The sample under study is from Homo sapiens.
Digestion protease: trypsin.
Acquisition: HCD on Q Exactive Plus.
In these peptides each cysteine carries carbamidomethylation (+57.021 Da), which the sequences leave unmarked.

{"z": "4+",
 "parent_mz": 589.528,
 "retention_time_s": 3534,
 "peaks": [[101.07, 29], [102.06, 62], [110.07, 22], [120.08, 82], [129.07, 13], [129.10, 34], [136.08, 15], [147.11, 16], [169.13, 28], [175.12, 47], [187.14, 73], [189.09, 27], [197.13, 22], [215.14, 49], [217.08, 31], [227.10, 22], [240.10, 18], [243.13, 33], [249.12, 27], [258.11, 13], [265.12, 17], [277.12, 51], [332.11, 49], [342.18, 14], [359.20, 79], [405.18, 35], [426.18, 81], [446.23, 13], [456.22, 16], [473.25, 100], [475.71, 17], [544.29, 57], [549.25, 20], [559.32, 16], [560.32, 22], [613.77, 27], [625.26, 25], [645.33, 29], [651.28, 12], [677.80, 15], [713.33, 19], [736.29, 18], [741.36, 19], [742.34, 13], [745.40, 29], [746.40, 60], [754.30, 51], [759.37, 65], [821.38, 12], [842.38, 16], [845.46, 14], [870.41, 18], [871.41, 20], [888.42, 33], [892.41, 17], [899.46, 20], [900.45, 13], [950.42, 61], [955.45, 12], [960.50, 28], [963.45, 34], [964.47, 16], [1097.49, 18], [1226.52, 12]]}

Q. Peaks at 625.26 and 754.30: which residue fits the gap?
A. Observed 129.04, residue mass 129.04, matched to glutamate (E).

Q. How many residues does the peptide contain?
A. Number of residues: 20.

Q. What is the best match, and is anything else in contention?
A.
1. KHEDDEPVFEQIENTANPSR, very strong, 99%

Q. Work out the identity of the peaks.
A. {"101.07": "immonium Q", "102.06": "immonium E", "110.07": "immonium H", "120.08": "immonium F", "169.13": "int(PV-CO)", "175.12": "y1", "197.13": "int(PV)", "215.14": "int(IE-CO)", "227.10": "int(EP)", "240.10": "int(EQ-H2O)", "243.13": "int(IE)", "249.12": "int(FE-CO)", "258.11": "int(EQ)", "277.12": "int(FE)", "342.18": "y3-NH3", "359.20": "y3", "405.18": "int(FEQ)", "426.18": "b7²⁺", "456.22": "y4-NH3", "473.25": "y4", "475.71": "b8²⁺", "549.25": "b9²⁺", "613.77": "b10²⁺", "625.26": "b5", "645.33": "y6", "677.80": "b11²⁺", "736.29": "b6-H2O", "741.36": "y7-H2O", "742.34": "y7-NH3", "754.30": "b6", "759.37": "y7", "870.41": "y8-H2O", "888.42": "y8", "950.42": "b8", "1097.49": "b9", "1226.52": "b10"}
Likely co-fragmented peptide: SEDVWLEAAR (2+, m/z 588.29): b2 217.08, b3 332.11, y4 446.23, y5 559.32, y6 745.40